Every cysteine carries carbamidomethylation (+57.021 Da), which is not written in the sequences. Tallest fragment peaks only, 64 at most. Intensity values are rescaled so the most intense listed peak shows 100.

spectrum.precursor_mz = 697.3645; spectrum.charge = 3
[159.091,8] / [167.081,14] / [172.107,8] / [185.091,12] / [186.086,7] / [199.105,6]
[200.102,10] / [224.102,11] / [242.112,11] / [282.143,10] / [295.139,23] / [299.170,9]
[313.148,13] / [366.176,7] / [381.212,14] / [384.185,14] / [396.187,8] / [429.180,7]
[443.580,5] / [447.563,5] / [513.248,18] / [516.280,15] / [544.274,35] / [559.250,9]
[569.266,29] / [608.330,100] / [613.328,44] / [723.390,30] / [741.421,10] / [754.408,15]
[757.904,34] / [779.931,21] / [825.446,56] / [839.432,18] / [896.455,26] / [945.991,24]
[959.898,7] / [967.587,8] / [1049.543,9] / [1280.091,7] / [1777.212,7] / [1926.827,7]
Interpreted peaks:
172.107,a2
200.102,b2
282.143,b3-NH3
299.170,b3
396.187,b4-NH3
559.250,b5-NH3
608.330,y11²⁺
757.904,y14²⁺
839.432,y15²⁺
896.455,y16²⁺
945.991,y17²⁺
ID: QAVNYAIDPEALNRVFGGR
Conf.: 0.90
Next best: none close
PTMs: none
Elemental formula: C92H144N28O28
Calculated monoisotopic mass: 2089.0705 Da
Precursor mass error: +0.6 ppm
Explained intensity: 35%
Backbone bonds with an ion: 5 of 18
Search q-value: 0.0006
Protein match: Extracellular solute-binding protein, family protein 5, putative (MSMEG_0643, A0QQ65)
Residues: 327-345
Organism: Mycolicibacterium smegmatis
Neutral mass: 2089.072 Da

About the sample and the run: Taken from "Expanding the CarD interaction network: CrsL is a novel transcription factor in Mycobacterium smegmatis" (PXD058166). This sample is of Mycolicibacterium smegmatis origin. Enzyme used for proteolysis: trypsin. The fragmentation method was HCD, and the measurements were made on Orbitrap Fusion Lumos.